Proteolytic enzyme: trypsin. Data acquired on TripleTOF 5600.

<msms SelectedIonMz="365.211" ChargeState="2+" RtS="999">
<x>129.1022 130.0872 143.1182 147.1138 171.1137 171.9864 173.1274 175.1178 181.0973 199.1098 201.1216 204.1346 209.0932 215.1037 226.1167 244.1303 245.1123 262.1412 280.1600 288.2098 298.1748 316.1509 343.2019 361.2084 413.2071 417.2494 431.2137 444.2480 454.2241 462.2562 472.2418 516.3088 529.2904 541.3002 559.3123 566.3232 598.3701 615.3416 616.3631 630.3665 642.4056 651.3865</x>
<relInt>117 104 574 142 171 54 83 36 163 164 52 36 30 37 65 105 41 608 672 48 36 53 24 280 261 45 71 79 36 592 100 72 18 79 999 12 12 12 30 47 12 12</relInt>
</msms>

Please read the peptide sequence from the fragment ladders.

The uncharged mass of the precursor at m/z 365.211 (2+) is 728.407 Da.

Here is the y series, read from the C-terminus and starting from water plus a proton (19.018):
y1 147.1138: +128.0960 = K
y2 262.1412: +115.0274 = D
y3 361.2084: +99.0672 = V
y4 462.2562: +101.0478 = T
y5 559.3123: +97.0561 = P
From the last y ion to the intact peptide (MH+): 170.10 = a gap that could be A + V, or G + L/I

From these steps alone: (170.10 Da)PTVDK.

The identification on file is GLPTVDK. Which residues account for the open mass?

GL weighs 170.106, for the gap of 170.10.
The whole peptide comes to 728.407 Da, against 728.407 measured.

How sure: 99%
Interpreted peaks: y1 +K 147.11, y2 +D 262.14, y3 +V 361.21, y4 +T 462.26, y5 +P 559.31, y5(2+) 280.16, b2 +GL 171.11, y1-18 129.10, y1-17 130.09, y2-18 244.13, y2-17 245.11, y3-18 343.20, y4-18 444.25, y5-18 541.30, a2 143.12, internal-PT-18 181.10, internal-PT 199.11, internal-VD 215.10, internal-TVD 316.15, internal-PTVD 413.21